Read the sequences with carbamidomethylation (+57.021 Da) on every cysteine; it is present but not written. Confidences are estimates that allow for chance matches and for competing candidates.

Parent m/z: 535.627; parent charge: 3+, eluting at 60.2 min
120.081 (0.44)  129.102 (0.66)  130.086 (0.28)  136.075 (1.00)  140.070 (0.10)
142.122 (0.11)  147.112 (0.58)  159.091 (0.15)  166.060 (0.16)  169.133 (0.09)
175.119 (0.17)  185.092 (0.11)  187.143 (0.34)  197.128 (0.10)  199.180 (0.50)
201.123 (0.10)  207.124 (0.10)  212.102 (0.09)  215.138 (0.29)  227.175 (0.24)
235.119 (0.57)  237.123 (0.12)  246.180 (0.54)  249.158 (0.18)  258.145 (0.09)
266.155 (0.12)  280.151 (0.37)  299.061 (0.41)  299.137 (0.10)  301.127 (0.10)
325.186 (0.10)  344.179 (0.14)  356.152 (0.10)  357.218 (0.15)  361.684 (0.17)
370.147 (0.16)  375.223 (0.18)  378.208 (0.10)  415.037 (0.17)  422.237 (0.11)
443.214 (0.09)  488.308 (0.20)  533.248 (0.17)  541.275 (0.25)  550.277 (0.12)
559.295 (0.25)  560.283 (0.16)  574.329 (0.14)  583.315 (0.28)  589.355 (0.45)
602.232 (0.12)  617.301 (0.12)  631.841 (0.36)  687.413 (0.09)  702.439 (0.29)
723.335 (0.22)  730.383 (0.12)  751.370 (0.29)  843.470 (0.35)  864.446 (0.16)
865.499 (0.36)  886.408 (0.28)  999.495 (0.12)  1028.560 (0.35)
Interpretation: QTIPHYYLTIEVK
Match confidence: 0.99
Runners-up: nothing close
Modified residues: none
Elemental formula: C76H117N17O21
Calculated mass: 1603.8610 Da
Intensity explained: 60%
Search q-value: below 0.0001
Observed mass: 1603.859 Da
Order not shown by the fragments: Q1-I3
What each peak is: 147.112 -> y1; 246.180 -> y2; 375.223 -> y3; 488.308 -> y4; 589.355 -> y5; 702.439 -> y6; 865.499 -> y7; 1028.560 -> y8; 583.315 -> y9^2; 631.841 -> y10^2; 129.102 -> y1-H2O; 130.086 -> y1-NH3; 212.102 -> b2-H2O; 325.186 -> b3-H2O; 422.237 -> b4-H2O; 560.283 -> b5-NH3; 280.151 -> b5-H2O^2; 723.335 -> b6-NH3; 361.684 -> b6-H2O^2; 886.408 -> b7-NH3; 443.214 -> b7-H2O^2; 999.495 -> b8-NH3; 550.277 -> b9-H2O^2; 187.143 -> int. TI-CO; 197.128 -> int. TI-H2O; 207.124 -> int. PH-CO; 215.138 -> int. TI; 235.119 -> int. PH; 301.127 -> int. HY; 344.179 -> int. TIE; 136.075 -> imm Y

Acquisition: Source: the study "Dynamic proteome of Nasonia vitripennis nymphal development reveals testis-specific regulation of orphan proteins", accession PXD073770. Origin (species): Nasonia vitripennis. Digested with trypsin. The mass spectrometer used for acquisition was Q Exactive HF.